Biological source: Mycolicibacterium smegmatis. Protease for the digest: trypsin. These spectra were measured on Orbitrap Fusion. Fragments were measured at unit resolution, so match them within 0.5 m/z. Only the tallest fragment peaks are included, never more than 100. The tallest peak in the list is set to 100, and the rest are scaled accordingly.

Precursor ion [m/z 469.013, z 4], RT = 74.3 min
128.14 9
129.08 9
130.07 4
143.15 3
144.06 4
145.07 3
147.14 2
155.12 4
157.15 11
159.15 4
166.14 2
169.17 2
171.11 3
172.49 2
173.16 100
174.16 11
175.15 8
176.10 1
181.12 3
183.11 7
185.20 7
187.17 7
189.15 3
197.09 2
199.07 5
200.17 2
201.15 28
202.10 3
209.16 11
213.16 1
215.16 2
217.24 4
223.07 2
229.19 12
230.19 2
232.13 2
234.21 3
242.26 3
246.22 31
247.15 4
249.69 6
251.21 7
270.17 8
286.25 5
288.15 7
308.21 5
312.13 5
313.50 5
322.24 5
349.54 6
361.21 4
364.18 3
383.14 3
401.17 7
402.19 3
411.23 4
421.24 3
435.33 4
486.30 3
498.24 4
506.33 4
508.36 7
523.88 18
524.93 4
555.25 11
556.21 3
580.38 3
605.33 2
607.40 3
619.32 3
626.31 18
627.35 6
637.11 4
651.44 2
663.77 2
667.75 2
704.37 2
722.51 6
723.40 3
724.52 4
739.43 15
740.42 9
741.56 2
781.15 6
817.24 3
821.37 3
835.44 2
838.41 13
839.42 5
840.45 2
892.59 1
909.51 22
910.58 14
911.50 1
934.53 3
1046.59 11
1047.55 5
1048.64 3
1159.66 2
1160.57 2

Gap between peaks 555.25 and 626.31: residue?
Gap of 71.06 observed, consistent with residue mass 71.04 for alanine (A).

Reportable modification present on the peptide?
Negative.

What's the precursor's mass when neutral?
The neutral mass is 1872.023 Da, from (m/z − 1.00728) × 4.

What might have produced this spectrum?
TVLDTALLHAVIAGHDAR
Match confidence: 0.99

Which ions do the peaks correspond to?
246.22	y_2
361.21	y_3
498.24	y_4
555.25	y_5
626.31	y_6
739.43	y_7
838.41	y_8
909.51	y_9
1046.59	y_10
523.88	y_10++
1159.66	y_11
580.38	y_11++
201.15	b_2
157.15	y_1-H2O
229.19	y_2-NH3
183.11	b_2-H2O
411.23	b_4-H2O
173.16	a_2
286.25	a_3
556.21	y_5 iso1
627.35	y_6 iso1
740.42	y_7 iso1
839.42	y_8 iso1
910.58	y_9 iso1
1047.55	y_10 iso1
1160.57	y_11 iso1

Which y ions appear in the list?
y2, y3, y4, y5, y6, y7, y8, y9, y10 and y11.